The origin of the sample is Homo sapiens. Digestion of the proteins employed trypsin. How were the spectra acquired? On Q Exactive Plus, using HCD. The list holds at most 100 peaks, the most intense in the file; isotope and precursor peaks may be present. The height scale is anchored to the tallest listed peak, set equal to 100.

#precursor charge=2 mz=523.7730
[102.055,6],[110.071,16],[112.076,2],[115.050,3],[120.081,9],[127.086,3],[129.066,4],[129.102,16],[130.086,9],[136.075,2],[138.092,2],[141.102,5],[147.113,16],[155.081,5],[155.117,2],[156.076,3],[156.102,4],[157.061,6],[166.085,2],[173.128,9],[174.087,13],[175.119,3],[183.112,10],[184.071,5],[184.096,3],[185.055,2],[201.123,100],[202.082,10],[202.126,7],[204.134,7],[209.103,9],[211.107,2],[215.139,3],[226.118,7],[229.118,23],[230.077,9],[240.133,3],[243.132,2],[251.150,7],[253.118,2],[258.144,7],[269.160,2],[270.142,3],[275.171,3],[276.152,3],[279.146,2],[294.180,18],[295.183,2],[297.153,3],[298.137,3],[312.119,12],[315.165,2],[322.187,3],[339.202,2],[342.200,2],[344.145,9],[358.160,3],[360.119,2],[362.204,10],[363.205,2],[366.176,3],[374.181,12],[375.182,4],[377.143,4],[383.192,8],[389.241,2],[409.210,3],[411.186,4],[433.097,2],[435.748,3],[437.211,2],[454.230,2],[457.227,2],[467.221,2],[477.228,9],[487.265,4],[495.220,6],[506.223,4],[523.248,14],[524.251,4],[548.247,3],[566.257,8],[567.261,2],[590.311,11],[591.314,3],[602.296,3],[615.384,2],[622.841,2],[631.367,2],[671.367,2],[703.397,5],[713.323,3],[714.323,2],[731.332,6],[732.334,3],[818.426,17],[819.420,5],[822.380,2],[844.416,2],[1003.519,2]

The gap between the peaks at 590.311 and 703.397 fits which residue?
Delta = 113.086; match: leucine or isoleucine (L/I) (residue mass 113.084).

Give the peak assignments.
y1 +K 147.113, y2 +G 204.134, y3 +A 275.171, y4 +S 362.204, y5 +N(deam) 477.228, y6 +L 590.311, y7 +I 703.397, y8 +D 818.426, b2 +DI 229.118, b3 +D 344.145, b4 +I 457.227, y1-H2O 129.102, y1-NH3 130.086, y3-NH3 258.144, b2-H2O 211.107, a2 201.123, int(IDI) 342.200, a2 iso1 202.126, y4 iso1 363.205, y6 iso1 591.314

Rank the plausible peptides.
DIDILN(deam)SAGK - 0.99

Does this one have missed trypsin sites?
None were missed.

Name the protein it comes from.
SWI/SNF-related matrix-associated actin-dependent regulator of chromatin subfamily A member 5 (SMARCA5, O60264), residues 431 to 440.

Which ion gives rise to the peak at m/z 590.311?
m/z 590.311 is labelled y6, which refers to the last 6 residues (LNSAGK), charge 1+.